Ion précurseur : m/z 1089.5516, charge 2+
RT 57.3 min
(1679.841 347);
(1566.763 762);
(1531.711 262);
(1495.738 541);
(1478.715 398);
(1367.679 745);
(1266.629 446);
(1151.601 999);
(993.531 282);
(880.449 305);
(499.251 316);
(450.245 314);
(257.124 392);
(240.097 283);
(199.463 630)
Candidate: LEQQLAQTDGTLSTLEFQR (prob. 99%)
Calculated monoisotopic mass: 2177.0964 Da | Error: -3.6 ppm | Intensity explained: 83% | Cleavages seen: 9 of 18 | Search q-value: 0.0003 | Precursor neutral mass: 2177.089 Da | Residues the ladder does not order: L1-Q4, G10-T11, S13-E16, F17-R19
Fragment matches:
(1679.841 347) = y15;
(1566.763 762) = y14;
(1531.711 262) = n/a;
(1495.738 541) = y13;
(1478.715 398) = y13-NH3;
(1367.679 745) = y12;
(1266.629 446) = y11;
(1151.601 999) = y10;
(993.531 282) = y8;
(880.449 305) = y7;
(499.251 316) = b4;
(450.245 314) = y3;
(257.124 392) = int. QQ;
(240.097 283) = n/a;
(199.463 630) = n/a

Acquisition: The sample material stems from Bos taurus. Proteolytic enzyme: trypsin. Instrument used: Q Exactive.